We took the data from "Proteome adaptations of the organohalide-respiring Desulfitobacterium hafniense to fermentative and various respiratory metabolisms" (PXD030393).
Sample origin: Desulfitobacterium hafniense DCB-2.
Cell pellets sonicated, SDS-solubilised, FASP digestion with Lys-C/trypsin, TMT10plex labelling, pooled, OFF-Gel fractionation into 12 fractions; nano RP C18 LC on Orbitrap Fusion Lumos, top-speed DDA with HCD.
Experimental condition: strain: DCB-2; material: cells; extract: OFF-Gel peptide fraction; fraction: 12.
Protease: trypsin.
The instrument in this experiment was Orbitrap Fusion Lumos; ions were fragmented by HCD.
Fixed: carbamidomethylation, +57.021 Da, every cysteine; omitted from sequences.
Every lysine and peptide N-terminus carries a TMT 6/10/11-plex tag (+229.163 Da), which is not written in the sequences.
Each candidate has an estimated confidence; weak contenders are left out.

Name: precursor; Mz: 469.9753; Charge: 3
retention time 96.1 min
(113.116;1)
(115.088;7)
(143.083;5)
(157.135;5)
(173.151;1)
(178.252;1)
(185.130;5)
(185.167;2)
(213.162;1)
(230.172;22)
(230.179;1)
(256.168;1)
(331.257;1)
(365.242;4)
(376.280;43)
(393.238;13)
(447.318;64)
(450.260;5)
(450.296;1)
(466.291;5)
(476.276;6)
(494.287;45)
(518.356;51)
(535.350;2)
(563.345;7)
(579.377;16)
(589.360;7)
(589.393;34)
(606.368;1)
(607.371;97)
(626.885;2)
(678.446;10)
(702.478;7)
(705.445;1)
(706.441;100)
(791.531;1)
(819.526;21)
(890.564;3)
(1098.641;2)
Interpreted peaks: int AA-CO (115.088), int AA (143.083), int LA-CO (157.135), int LA (185.130), int LV-CO (185.167), int LV (213.162), cleaved tag (230.172), int LAA (256.168), a1 (365.242), y1 (376.280), b1 (393.238), y2 (447.318), a2 (466.291), b2-H2O (476.276), b2 (494.287), y3 (518.356), a3 (579.377), b3-H2O (589.360), y4 (589.393), b3 (607.371), a4 (678.446), y5 (702.478), b4 (706.441), a5 (791.531), b5 (819.526), b6 (890.564)
Possible peptides:
  YTLVLAAAK	99%
PTMs: only the fixed ones
Formula: C61[13C]8H116N12[15N]2O16
Error: +9.8 ppm
Intensity explained: 95%
Backbone bonds with an ion: 8 of 8
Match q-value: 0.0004
From protein: DNA-directed RNA polymerase subunit omega (rpoZ, B8FSC1)
Protein positions: 17-25
Measured neutral mass: 1406.904 Da
Order not fixed by the main ion series: none